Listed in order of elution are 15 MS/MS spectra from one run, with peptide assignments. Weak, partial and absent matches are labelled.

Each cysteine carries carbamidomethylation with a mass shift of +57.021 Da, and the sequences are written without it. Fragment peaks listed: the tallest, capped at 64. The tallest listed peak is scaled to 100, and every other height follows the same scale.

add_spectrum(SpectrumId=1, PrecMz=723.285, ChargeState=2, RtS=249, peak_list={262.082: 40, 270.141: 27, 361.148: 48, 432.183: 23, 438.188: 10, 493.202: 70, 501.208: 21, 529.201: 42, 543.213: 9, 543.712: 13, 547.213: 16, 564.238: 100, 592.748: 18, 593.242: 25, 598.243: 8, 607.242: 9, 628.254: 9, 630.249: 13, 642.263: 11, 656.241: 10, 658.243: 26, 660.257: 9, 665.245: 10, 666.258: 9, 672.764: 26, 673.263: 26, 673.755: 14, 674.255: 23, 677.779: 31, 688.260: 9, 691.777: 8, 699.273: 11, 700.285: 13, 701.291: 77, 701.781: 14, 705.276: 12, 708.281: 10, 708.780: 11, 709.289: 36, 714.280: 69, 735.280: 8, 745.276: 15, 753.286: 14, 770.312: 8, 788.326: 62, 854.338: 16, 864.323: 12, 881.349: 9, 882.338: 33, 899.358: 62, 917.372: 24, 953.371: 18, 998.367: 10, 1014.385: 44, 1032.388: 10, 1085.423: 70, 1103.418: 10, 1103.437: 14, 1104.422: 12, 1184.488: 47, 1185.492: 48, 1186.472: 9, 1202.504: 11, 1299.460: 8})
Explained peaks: 493.202 [y4] | 564.238 [y5] | 701.291 [y6] | 788.326 [y7] | 899.358 [y8] | 1014.385 [y9] | 1085.423 [y10] | 543.213 [y10(2+)] | 1184.488 [y11] | 592.748 [y11(2+)] | 672.764 [y12(2+)] | 262.082 [b2] | 361.148 [b3] | 432.183 [b4] | 547.213 [b5] | 658.243 [b6] | 745.276 [b7] | 882.338 [b8] | 953.371 [b9] | 1299.460 [b12] | 770.312 [y7-H2O] | 881.349 [y8-H2O] | 529.201 [b5-H2O] | 864.323 [b8-H2O] | 630.249 [a6] | 854.338 [a8] | 714.280 [prec-H2O(2+)] | 543.712 [y10(2+)+i] | 673.263 [y12(2+)+i] | 1185.492 [y11+i]
Putative IDs:
1) TCVADE[Dehydrated]SHAGCEK (high, 85%)
2) another sequence or form (very low, 15%)
Monoisotopic mass: 1444.5711 Da | Bond coverage: 10 of 12 | Neutral mass: 1444.555 Da

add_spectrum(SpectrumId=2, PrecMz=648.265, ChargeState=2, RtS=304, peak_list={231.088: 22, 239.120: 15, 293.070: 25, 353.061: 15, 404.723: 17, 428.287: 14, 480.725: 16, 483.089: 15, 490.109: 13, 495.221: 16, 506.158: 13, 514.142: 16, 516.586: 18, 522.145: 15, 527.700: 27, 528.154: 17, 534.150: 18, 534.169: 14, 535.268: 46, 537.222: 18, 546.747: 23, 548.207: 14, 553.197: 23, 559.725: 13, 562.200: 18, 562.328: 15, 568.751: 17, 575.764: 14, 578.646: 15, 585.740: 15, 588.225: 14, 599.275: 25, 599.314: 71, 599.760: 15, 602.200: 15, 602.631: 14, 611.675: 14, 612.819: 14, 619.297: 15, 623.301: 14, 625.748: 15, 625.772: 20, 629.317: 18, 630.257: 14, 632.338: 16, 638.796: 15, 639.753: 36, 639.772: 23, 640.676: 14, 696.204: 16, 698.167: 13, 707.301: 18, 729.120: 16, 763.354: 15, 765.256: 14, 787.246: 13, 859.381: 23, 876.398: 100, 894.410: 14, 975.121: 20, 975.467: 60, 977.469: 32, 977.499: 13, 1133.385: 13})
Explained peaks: 876.398 [y7] | 975.467 [y8] | 629.317 [y5-H2O] | 859.381 [y7-NH3] | 293.070 [a2] | 639.753 [prec-NH3(2+)]
Putative IDs:
1) CCVNDEENKK (low, 55%)
2) another sequence or form (low, 45%)
Neutral mass: 1294.515 Da

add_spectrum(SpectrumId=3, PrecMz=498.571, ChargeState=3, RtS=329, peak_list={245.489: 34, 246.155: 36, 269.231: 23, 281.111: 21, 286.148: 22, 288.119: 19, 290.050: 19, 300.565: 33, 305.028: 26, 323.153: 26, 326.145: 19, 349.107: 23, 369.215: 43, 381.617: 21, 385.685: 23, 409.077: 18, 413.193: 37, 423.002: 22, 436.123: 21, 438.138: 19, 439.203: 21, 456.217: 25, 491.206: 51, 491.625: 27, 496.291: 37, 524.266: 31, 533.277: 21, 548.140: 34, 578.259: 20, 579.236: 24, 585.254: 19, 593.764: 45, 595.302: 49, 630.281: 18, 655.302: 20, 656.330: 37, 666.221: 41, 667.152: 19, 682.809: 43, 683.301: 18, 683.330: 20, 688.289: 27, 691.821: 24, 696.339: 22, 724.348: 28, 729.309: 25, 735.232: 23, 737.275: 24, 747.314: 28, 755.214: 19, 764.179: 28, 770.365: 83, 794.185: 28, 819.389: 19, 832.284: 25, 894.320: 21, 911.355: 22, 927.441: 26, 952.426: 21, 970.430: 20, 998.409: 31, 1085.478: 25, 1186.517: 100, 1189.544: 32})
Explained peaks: no ion series assigned
Putative IDs: unassigned
Neutral mass: 1492.691 Da

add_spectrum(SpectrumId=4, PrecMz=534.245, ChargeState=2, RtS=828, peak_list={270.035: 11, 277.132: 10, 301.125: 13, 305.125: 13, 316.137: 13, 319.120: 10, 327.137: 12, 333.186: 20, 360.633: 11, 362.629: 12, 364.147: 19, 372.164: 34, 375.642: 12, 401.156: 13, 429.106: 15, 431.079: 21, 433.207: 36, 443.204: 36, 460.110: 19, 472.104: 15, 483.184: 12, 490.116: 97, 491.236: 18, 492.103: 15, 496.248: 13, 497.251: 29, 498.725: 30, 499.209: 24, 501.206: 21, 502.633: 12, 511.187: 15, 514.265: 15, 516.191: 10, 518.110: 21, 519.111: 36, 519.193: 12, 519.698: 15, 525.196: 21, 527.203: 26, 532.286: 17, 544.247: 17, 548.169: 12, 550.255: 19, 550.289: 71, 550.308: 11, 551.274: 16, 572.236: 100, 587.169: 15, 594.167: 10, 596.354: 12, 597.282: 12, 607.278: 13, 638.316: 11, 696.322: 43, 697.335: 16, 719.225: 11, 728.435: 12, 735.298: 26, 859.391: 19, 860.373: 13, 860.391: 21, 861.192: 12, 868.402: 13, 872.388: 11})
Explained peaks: 333.186 [y2] | 496.248 [y3] | 696.322 [y5] | 859.391 [y6] | 498.725 [y7(2+)] | 372.164 [b3] | 443.204 [b4] | 572.236 [b5] | 735.298 [b6] | 607.278 [y4-H2O] | 364.147 [internal-YAE] | 527.203 [internal-YAEY]
Putative IDs:
1) AHYAEYWK (very high, 98%)
Monoisotopic mass: 1066.4872 Da | Bond coverage: 6 of 7 | Neutral mass: 1066.475 Da

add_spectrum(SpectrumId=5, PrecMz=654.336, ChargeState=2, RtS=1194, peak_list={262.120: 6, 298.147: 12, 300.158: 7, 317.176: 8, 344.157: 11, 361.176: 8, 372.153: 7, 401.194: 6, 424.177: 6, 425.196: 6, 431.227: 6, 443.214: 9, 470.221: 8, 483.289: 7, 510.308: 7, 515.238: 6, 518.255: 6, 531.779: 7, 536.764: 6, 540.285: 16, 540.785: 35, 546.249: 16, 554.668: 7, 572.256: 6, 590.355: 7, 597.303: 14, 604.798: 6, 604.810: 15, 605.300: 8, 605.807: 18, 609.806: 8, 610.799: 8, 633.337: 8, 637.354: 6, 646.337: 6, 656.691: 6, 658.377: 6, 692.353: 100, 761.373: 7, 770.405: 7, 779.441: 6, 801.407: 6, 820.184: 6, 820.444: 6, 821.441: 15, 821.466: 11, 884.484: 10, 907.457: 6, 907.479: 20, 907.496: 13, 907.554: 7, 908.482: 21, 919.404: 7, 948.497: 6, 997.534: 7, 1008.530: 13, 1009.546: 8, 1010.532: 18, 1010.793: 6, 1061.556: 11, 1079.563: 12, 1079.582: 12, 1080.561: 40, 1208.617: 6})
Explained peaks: 425.196 [y3] | 692.353 [y6] | 820.444 [y7] | 907.496 [y8] | 1008.530 [y9] | 1079.582 [y10] | 540.285 [y10(2+)] | 1208.617 [y11] | 604.810 [y11(2+)] | 300.158 [b3] | 770.405 [b8] | 1061.556 [y10-H2O] | 531.779 [y10-NH3(2+)] | 470.221 [b5-H2O] | 431.227 [internal-PGLY]
Putative IDs:
1) VEATSKPGLYDK (very high, 99%)
Monoisotopic mass: 1306.6769 Da | Bond coverage: 8 of 11 | Neutral mass: 1306.657 Da

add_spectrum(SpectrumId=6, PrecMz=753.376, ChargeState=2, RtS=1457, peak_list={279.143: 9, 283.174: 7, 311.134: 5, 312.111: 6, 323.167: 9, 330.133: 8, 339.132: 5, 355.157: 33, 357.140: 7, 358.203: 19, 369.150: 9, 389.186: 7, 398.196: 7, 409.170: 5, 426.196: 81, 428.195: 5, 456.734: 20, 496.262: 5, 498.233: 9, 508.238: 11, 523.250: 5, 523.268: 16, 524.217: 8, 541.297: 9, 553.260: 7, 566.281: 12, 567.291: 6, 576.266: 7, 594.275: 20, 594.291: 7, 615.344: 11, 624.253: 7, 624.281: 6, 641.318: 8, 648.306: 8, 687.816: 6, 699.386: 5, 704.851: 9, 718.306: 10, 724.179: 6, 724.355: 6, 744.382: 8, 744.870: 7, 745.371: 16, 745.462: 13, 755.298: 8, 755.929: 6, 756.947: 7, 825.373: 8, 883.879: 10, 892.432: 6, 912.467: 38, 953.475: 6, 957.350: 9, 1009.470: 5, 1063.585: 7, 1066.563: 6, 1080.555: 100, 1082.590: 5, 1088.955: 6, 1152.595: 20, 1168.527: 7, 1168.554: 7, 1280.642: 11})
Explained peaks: 358.203 [y4] | 615.344 [y7] | 912.467 [y10] | 456.734 [y10(2+)] | 1080.555 [y12] | 1280.642 [y14] | 704.851 [y15(2+)] | 355.157 [b3] | 426.196 [b4] | 523.250 [b5] | 594.291 [b6] | 283.174 [y3-H2O] | 567.291 [y13-H2O(2+)] | 409.170 [b4-NH3] | 576.266 [b6-H2O] | 398.196 [a4] | 744.382 [prec-H2O(2+)] | 744.870 [prec-NH3(2+)] | 553.260 [internal-PAPEAS]
Putative IDs:
1) PQEAPAPEASAVGGPK (very high, 99%)
Monoisotopic mass: 1504.7522 Da | Bond coverage: 8 of 15 | Neutral mass: 1504.737 Da

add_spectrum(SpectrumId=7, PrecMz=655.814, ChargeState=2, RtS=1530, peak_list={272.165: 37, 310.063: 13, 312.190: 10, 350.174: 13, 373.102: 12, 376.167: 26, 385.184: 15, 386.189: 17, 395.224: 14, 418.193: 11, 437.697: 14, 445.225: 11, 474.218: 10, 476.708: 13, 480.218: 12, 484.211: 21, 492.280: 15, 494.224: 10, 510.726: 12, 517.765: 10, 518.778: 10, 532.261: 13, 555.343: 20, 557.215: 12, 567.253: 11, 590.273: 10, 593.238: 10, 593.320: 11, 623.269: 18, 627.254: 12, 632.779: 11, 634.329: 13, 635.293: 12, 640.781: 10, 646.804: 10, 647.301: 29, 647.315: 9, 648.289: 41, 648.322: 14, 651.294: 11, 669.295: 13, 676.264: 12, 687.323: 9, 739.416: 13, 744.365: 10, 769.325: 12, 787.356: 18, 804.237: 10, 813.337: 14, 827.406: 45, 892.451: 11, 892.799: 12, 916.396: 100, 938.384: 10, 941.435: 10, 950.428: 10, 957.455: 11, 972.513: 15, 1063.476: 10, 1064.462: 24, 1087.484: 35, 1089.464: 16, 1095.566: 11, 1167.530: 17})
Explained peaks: no ion series assigned
Putative IDs: not identified
Neutral mass: 1309.613 Da

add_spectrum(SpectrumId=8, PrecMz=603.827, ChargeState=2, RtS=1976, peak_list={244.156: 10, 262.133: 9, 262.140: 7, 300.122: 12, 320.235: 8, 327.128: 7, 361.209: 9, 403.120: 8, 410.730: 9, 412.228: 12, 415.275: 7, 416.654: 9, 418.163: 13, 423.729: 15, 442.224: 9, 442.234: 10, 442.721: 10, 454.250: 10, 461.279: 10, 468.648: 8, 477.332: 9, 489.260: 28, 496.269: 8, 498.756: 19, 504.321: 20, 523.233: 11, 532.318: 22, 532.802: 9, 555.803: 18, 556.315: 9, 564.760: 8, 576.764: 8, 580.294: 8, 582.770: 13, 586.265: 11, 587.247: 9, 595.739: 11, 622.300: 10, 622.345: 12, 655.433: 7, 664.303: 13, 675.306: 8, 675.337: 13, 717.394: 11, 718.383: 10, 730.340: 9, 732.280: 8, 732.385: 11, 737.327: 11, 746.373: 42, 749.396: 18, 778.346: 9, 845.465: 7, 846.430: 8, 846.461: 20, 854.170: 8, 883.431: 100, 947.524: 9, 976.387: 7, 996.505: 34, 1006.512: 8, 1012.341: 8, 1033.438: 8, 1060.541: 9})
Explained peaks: 262.140 [y2] | 361.209 [y3] | 489.260 [y4] | 675.337 [y5] | 746.373 [y6] | 883.431 [y7] | 442.224 [y7(2+)] | 996.505 [y8] | 498.756 [y8(2+)] | 461.279 [b4] | 532.318 [b5] | 846.461 [b7] | 423.729 [b7(2+)] | 1060.541 [b9] | 504.321 [a5] | 523.233 [internal-HAWQ]
Putative IDs:
1) PLLHAWQVDK (very high, 99%)
Monoisotopic mass: 1205.6557 Da | Bond coverage: 8 of 9 | Neutral mass: 1205.639 Da

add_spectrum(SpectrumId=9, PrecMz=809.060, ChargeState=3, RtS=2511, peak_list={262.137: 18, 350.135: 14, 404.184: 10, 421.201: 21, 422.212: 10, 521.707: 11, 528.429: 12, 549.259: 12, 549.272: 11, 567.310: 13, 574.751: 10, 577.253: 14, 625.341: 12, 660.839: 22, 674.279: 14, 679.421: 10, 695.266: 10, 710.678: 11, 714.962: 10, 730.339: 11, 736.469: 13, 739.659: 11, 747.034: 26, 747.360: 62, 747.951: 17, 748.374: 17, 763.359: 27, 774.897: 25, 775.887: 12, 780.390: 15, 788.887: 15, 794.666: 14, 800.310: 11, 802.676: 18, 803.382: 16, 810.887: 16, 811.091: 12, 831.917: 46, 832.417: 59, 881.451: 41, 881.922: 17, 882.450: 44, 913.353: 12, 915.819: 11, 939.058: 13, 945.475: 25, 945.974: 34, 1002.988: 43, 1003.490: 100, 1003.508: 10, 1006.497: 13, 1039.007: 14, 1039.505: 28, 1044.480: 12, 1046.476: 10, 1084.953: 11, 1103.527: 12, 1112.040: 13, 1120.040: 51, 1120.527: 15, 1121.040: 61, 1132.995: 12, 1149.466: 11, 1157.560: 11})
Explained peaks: 660.839 [y10(2+)] | 774.897 [y12(2+)] | 831.917 [y13(2+)] | 881.451 [y14(2+)] | 945.475 [y15(2+)] | 1002.988 [y16(2+)] | 1120.040 [y18(2+)] | 747.034 [y18(3+)] | 421.201 [b4] | 763.359 [b7] | 803.382 [prec-NH3(3+)] | 832.417 [y13(2+)+i] | 945.974 [y15(2+)+i] | 1003.490 [y16(2+)+i]
Putative IDs:
1) SVYADQVNIDYLM[Oxidation]NRPQNLR (high, 90%)
Monoisotopic mass: 2424.1856 Da | Bond coverage: 7 of 19 | Neutral mass: 2424.158 Da

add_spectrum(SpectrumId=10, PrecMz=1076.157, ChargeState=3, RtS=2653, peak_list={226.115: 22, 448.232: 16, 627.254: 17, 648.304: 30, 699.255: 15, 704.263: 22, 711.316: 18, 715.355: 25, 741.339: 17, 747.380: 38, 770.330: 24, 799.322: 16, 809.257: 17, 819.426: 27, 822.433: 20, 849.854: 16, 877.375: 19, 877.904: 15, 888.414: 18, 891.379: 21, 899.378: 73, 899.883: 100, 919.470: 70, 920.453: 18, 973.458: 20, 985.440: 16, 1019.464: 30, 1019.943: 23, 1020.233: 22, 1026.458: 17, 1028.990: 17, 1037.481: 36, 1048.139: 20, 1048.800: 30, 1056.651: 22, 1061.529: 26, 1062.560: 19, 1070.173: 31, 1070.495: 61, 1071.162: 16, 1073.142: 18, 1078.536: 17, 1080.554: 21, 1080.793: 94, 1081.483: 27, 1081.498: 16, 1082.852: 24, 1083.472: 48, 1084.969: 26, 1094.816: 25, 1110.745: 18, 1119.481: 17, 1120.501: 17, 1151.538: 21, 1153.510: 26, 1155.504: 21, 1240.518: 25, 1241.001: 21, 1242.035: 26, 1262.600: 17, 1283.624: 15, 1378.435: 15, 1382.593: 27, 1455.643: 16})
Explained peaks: no ion series assigned
Putative IDs: no reliable match
Neutral mass: 3225.449 Da

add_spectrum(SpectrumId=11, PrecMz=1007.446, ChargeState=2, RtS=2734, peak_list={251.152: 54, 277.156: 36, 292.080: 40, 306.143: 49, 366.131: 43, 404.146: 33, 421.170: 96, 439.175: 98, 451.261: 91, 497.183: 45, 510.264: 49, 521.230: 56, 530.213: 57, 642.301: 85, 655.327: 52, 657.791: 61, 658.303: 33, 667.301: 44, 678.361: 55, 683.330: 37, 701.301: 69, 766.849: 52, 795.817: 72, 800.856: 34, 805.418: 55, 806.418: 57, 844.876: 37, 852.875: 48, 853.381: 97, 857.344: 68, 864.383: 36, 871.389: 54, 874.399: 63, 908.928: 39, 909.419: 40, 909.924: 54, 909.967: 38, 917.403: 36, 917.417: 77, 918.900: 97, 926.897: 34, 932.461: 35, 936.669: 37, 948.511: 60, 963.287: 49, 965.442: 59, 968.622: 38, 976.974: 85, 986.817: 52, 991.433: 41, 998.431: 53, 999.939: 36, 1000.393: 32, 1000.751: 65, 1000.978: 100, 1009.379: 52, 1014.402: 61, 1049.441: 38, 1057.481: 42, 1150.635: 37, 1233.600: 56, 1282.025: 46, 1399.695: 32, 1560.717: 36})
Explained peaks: 439.175 [y3] | 701.301 [y5] | 1049.441 [y8] | 251.152 [b2] | 451.261 [b4] | 805.418 [b7] | 965.442 [b8] | 852.875 [b14(2+)] | 421.170 [y3-H2O] | 521.230 [y4-NH3] | 998.431 [prec-H2O(2+)] | 806.418 [b7+i] | 853.381 [b14(2+)+i]
Putative IDs:
1) LHLSPEQCSNFYVEQY (low, 45%)
2) another sequence or form (low, 55%)
Neutral mass: 2012.877 Da

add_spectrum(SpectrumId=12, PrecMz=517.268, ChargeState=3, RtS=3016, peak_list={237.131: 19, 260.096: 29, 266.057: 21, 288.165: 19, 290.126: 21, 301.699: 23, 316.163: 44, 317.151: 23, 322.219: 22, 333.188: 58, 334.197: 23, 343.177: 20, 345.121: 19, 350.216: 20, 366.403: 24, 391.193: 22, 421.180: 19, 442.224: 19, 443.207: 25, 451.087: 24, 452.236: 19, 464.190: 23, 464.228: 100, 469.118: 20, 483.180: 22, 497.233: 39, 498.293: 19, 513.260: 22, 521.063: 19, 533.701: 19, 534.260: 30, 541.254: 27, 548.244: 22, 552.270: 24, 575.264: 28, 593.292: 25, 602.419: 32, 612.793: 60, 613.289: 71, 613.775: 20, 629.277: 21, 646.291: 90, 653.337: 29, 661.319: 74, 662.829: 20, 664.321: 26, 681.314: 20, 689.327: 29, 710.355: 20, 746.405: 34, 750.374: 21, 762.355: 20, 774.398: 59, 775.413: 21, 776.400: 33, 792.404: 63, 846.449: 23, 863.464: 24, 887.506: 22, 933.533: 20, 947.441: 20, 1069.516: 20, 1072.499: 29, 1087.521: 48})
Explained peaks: 333.188 [y2] | 464.228 [y3] | 776.400 [y6] | 1087.521 [y9] | 612.793 [y10(2+)] | 774.398 [b7] | 887.506 [b8] | 316.163 [y2-NH3] | 575.264 [y4-NH3] | 646.291 [y5-NH3] | 1069.516 [y9-H2O] | 653.337 [y11-H2O(2+)] | 710.355 [y12-NH3(2+)] | 775.413 [prec(2+)] | 350.216 [internal-IVH] | 442.224 [internal-ELAQ]
Putative IDs:
1) LIVHAE[Dehydrated]ELAQMWK (low, 45%)
2) LIVHAEE[Dehydrated]LAQMWK (low, 45%)
These differ only in where the modification sits.
Neutral mass: 1548.782 Da

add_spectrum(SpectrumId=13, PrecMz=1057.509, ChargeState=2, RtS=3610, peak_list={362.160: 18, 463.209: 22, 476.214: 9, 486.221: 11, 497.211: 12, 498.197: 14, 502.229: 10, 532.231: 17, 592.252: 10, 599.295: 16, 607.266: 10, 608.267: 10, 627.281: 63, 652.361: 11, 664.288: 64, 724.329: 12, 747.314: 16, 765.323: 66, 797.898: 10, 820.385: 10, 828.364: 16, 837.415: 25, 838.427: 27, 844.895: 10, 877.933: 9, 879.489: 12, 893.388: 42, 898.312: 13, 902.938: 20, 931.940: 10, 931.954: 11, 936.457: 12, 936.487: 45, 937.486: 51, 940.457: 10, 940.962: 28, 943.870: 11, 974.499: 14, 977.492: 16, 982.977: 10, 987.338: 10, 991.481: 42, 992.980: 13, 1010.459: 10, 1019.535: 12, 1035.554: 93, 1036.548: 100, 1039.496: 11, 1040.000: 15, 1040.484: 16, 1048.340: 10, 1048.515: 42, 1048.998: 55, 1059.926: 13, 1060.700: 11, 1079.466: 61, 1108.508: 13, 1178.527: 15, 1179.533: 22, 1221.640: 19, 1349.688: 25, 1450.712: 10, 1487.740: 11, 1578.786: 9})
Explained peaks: 362.160 [y3] | 463.209 [y4] | 607.266 [y6] | 664.288 [y7] | 765.323 [y8] | 893.388 [y9] | 1079.466 [y10] | 1178.527 [y11] | 1487.740 [y14] | 627.281 [b5] | 724.329 [b6] | 837.415 [b7] | 936.487 [b8] | 1035.554 [b9] | 1221.640 [b10] | 1349.688 [b11] | 1450.712 [b12] | 797.898 [b14(2+)] | 940.962 [b17(2+)] | 991.481 [b18(2+)] | 502.229 [y5-H2O] | 747.314 [y8-H2O] | 877.933 [y16-NH3(2+)] | 820.385 [b7-NH3] | 931.954 [b17-H2O(2+)] | 982.977 [b18-NH3(2+)] | 1048.515 [prec-H2O(2+)] | 1048.998 [prec-NH3(2+)] | 497.211 [internal-DHFP] | 937.486 [b8+i] | 1036.548 [b9+i]
Putative IDs:
1) LNDHFPLVVWQTGSGTQTN (very high, 99%)
Monoisotopic mass: 2113.0229 Da | Bond coverage: 14 of 18 | Neutral mass: 2113.003 Da

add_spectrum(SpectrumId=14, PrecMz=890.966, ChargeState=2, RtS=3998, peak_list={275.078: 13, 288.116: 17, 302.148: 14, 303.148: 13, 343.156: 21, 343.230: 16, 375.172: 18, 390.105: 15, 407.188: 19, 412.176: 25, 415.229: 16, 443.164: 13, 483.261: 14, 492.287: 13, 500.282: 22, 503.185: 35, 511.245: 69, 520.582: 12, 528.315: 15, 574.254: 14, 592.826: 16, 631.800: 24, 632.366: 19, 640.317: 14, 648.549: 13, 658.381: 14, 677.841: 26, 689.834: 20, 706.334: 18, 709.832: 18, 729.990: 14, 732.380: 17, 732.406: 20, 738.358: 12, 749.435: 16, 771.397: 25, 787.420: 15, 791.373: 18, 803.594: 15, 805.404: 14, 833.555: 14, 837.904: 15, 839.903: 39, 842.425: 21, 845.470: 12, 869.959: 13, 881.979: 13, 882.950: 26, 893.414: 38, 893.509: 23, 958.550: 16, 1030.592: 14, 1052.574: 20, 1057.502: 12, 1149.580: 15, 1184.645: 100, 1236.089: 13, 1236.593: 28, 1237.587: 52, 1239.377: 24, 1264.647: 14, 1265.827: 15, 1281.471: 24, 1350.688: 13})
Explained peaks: no ion series assigned
Putative IDs: no confident match
Neutral mass: 1779.917 Da

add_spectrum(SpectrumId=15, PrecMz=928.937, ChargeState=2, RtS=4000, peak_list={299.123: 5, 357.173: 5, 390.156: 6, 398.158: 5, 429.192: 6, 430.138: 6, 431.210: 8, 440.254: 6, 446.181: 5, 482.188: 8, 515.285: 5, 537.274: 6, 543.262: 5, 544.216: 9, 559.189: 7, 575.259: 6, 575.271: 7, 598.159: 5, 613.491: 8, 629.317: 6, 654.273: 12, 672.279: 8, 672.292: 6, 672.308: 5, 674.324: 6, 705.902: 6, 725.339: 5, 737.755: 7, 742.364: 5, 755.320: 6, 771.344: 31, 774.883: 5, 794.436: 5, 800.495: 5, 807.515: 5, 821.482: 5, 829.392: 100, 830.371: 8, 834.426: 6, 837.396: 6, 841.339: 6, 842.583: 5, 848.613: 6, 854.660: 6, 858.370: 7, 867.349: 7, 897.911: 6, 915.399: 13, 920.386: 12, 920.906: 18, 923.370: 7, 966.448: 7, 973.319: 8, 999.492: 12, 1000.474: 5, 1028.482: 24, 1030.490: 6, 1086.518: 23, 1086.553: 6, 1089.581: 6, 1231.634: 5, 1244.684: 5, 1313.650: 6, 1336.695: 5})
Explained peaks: 515.285 [y4] | 829.392 [y7] | 999.492 [y9] | 1086.518 [y10] | 1313.650 [y12] | 429.192 [b4] | 544.216 [b5] | 672.279 [b6] | 771.344 [b7] | 858.370 [b8] | 915.399 [b9] | 1028.482 [b10] | 654.273 [b6-H2O] | 841.339 [b8-NH3] | 357.173 [internal-LDQ] | 575.259 [internal-PGCIF] | 674.324 [internal-PGCIFV]
Putative IDs:
1) DEALDQVSGIPGCIFVH (high, 90%)
Monoisotopic mass: 1855.8774 Da | Bond coverage: 8 of 16 | Neutral mass: 1855.859 Da

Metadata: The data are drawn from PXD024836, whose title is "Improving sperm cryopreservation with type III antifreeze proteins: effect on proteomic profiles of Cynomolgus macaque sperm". Sample conditions: organism: Macaca fascicularis; material: sperm. The proteins were cleaved with trypsin. Mass spectrometer used: timsTOF Pro.